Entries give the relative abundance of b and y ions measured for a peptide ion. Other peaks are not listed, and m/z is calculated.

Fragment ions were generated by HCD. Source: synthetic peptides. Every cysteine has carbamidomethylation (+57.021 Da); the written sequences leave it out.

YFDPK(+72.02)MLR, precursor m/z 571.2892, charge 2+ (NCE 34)
175.119 23 y1
288.203 7 y2
311.139 8 b2
358.710 19 y5++
416.223 2 y6++
419.243 7 y3
426.166 5 b3
619.360 8 y4
716.412 100 y5
831.439 28 y6
978.508 12 y7

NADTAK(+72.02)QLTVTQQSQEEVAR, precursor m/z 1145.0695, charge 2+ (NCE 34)
175.119 27 y1
186.087 23 b2
246.156 10 y2
301.114 10 b3
345.224 11 y3
402.162 21 b4
473.199 16 b5
474.267 19 y4
673.315 19 b6
801.374 16 b7
818.400 30 y7
946.459 24 y8
1074.517 44 y9
1175.565 98 y10
1274.634 61 y11
1375.681 100 y12
1488.765 59 y13
1616.824 45 y14
1816.940 11 y15

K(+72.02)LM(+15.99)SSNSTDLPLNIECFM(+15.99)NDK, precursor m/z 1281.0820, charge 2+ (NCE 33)
147.113 36 y1
314.207 100 b2
461.243 78 b3
523.218 27 y4

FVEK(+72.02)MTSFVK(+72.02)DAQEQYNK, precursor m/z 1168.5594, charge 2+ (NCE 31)
147.113 42 y1
247.144 35 b2
261.156 77 y2
376.187 49 b3
424.219 48 y3
552.278 56 y4
571.284 4 b9++
576.303 93 b4
681.320 62 y5
707.343 12 b5
764.374 3 b12++
808.391 28 b6
809.379 32 y6
828.403 5 b13++
880.416 82 y7
895.423 22 b7
980.970 10 y15++
995.443 100 y8
1042.491 22 b8
1095.025 3 y17++
1095.507 2 b17++
1141.560 13 b9
1195.559 100 y9
1294.627 20 y10
1441.696 30 y11
1528.728 41 y12
1629.776 40 y13
1760.816 28 y14
1784.841 5 b14

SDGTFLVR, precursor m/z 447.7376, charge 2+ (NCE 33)
175.119 34 y1
203.066 43 b2
260.088 10 b3
267.674 2 y4++
274.187 19 y2
318.197 1 y5++
361.135 2 b4
387.271 41 y3
534.340 77 y4
635.388 20 y5
692.409 100 y6
807.436 17 y7

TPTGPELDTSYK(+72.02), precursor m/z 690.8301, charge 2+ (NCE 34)
199.108 28 b2
300.155 15 b3
357.177 27 b4
454.230 91 b5
583.272 100 b6
696.356 21 b7

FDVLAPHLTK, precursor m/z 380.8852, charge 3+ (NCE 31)
147.113 19 y1
248.160 10 y2
249.655 10 y4++
263.103 51 b2
298.182 49 y5++
333.700 20 y6++
361.245 16 y3
390.242 11 y7++
439.777 5 y8++
475.255 1 b4
497.290 3 y9++
498.303 27 y4
546.292 1 b5
595.356 100 y5
666.393 77 y6
779.477 59 y7
878.546 1 y8